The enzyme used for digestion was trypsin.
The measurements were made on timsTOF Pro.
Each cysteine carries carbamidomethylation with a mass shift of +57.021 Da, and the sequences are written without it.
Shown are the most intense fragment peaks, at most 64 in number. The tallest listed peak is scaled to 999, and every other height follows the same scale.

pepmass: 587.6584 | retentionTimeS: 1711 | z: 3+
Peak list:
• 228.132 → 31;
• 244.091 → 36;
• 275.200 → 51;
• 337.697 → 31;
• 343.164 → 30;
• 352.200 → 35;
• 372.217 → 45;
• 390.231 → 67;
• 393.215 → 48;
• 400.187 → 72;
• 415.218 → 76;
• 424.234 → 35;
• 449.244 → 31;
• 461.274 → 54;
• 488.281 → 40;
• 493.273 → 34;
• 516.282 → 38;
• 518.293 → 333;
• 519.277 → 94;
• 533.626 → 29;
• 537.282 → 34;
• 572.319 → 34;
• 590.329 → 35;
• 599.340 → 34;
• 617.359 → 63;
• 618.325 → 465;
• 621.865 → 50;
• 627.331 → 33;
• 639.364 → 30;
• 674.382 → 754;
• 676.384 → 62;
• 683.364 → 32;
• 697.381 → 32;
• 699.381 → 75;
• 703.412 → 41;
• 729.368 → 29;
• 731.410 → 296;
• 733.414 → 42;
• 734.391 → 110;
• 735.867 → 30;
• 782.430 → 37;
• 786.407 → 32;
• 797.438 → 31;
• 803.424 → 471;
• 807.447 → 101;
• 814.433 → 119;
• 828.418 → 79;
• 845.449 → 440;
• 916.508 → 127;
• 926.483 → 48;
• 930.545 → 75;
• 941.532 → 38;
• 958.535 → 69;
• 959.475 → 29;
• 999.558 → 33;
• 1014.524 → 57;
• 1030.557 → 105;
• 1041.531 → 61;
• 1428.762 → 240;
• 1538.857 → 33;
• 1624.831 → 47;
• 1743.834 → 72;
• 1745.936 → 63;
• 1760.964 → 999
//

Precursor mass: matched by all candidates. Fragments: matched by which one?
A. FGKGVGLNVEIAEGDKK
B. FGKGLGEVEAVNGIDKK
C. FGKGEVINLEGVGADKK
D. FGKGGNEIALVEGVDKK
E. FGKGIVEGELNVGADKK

C, peptide FGKGEVINLEGVGADKK. Matching b and y ions: 3 for A, 5 for B, 17 for C, 3 for D and 8 for E.

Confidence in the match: secure
Labelled peaks: 228.132 [int IN], 244.091 [int GAD], 337.697 [y(7)(2+)], 343.164 [int EGVG], 372.217 [y(3)-H2O], 390.231 [y(3)], 393.215 [y(8)-H2O(2+)], 461.274 [y(4)], 518.293 [y(5)], 572.319 [y(11)(2+)], 590.329 [a(6)], 617.359 [y(6)], 618.325 [b(6)], 621.865 [y(12)(2+)], 674.382 [y(7)], 703.412 [a(7)], 731.410 [b(7)], 786.407 [y(8)-NH3], 803.424 [y(8)], 807.447 [y(16)(2+)], 828.418 [b(8)-NH3], 845.449 [b(8)], 916.508 [y(9)], 930.545 [a(9)], 958.535 [b(9)], 1030.557 [y(10)], 1428.762 [y(14)], 1538.857 [y(15)-H2O], 1760.964 [p]